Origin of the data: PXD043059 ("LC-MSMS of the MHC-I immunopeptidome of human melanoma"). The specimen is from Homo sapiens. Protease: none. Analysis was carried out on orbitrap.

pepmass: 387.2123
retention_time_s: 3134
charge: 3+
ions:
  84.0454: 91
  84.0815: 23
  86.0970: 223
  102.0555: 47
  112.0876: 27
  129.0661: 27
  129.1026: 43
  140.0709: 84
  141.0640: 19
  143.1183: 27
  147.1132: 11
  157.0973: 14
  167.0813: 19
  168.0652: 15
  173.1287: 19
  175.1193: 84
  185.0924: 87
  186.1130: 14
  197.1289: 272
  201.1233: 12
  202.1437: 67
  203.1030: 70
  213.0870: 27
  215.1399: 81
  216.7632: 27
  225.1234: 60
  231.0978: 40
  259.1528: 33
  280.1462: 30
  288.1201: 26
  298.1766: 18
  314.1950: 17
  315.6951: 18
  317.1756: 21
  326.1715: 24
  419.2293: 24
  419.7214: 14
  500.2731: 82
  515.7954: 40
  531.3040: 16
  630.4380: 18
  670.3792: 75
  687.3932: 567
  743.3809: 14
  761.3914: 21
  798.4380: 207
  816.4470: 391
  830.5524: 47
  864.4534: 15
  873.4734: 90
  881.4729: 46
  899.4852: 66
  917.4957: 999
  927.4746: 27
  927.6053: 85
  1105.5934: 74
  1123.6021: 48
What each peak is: [(84.0454, "immonium E-H2O"), (86.0970, "immonium L/I"), (102.0555, "a1"), (112.0876, "immonium R-NH3"), (175.1193, "y1"), (203.1030, "int TE-CO"), (213.0870, "int TE-H2O"), (215.1399, "a2"), (225.1234, "b2-H2O"), (231.0978, "int TE"), (259.1528, "y3(2+)"), (288.1201, "int TEG"), (314.1950, "y2-NH3"), (315.6951, "y4(2+)"), (326.1715, "b3-H2O"), (500.2731, "y3-NH3"), (515.7954, "y8(2+)"), (670.3792, "y5-NH3"), (798.4380, "y6-H2O"), (816.4470, "y6"), (899.4852, "y7-H2O"), (917.4957, "y7")]
Putative peptide: ELTEGIWRR (99%)
Modifications: none; Calculated mass: 1158.6146 Da; Precursor error: +0.4 ppm; Intensity explained: 58%; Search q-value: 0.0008; From protein: FACT complex subunit SSRP1 (SSRP1, Q08945); Taxon: Homo sapiens